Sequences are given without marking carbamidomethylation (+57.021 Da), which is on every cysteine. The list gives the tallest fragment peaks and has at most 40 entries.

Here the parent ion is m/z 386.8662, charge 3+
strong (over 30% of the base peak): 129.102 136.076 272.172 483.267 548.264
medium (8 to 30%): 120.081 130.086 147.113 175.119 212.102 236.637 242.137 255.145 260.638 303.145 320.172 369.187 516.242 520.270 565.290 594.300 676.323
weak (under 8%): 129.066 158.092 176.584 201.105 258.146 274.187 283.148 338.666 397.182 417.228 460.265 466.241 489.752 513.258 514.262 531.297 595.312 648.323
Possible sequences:
  YRPMQPNPR | 0.99
Chemical formula: C50H79N17O13S; Backbone bonds with an ion: 6 of 8; Residues the ladder does not order: Y1-R2, P6-N7
Fragment matches:
175.119	y1
272.172	y2
483.267	y4
242.137	y4(2+)
320.172	b2
417.228	b3
548.264	b4
676.323	b5
338.666	b5(2+)
158.092	y1-17
255.145	y2-17
369.187	y3-17
466.241	y4-17
594.300	y5-17
489.752	y8-17(2+)
303.145	b2-17
520.270	a4
212.102	internal PN
513.258	internal RPMQ
136.076	Imm-Y

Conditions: Peptides were generated by digestion with trypsin. Tandem mass spectra were obtained on Q Exactive HF by means of HCD fragmentation.